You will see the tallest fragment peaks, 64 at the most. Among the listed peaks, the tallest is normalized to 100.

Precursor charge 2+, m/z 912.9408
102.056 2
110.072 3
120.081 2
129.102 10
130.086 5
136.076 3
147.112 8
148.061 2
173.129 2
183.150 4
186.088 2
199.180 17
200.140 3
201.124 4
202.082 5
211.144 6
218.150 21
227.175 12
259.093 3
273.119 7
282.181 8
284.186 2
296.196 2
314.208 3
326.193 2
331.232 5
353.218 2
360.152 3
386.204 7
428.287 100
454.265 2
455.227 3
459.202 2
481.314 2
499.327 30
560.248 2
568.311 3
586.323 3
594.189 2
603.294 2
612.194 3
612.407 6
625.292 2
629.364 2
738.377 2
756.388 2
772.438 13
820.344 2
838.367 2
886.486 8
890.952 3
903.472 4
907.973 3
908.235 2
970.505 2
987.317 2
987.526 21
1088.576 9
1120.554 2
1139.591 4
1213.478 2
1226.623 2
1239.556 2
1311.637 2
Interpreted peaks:
* 147.11 = y1
* 218.15 = y2
* 331.23 = y3
* 428.29 = y4
* 499.33 = y5
* 612.41 = y6
* 772.44 = y7
* 886.49 = y8
* 987.53 = y9
* 1088.58 = y10
* 1239.56 = y11
* 227.18 = b2
* 314.21 = b3
* 586.32 = b6
* 838.37 = b8
* 1213.48 = b11
* 129.10 = y1-H2O
* 130.09 = y1-NH3
* 200.14 = y2-H2O
* 201.12 = y2-NH3
* 970.51 = y9-NH3
* 296.20 = b3-H2O
* 568.31 = b6-H2O
* 820.34 = b8-H2O
* 199.18 = a2
* 183.15 = int. PL-CO
* 186.09 = int. NA
* 202.08 = int. SN
* 211.14 = int. PL
* 273.12 = int. SNA
* 282.18 = int. LAP
* 353.22 = int. APLA
* 360.15 = int. SNAS
* 386.20 = int. ISNA
* 459.20 = int. NC[+57.0215]LA
Interpretation: IISNASC[+47.9847]TTNC[+57.0215]LAPLAK
Confidence: 90%
Modified residues: trioxidation on C7 and carbamidomethylation on C11
Molecular formula: C74H129N21O28S2
Calculated monoisotopic mass: 1823.8757 Da
Precursor error: -4.8 ppm
Share of listed intensity explained: 84%
Protein: Glyceraldehyde-3-phosphate dehydrogenase (GAPDH, P04406)
Residues the ladder does not order: N4-S6

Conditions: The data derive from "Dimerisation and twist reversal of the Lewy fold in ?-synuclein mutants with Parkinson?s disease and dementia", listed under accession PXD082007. The sample was taken from Homo sapiens. Recorded for this sample: material: brain; extract: sarkosyl-insoluble fraction; clinical group: Parkinson's disease; method: label-free LC-MS/MS, Q Exactive Plus. Protein cleavage by trypsin. Fragmentation | HCD.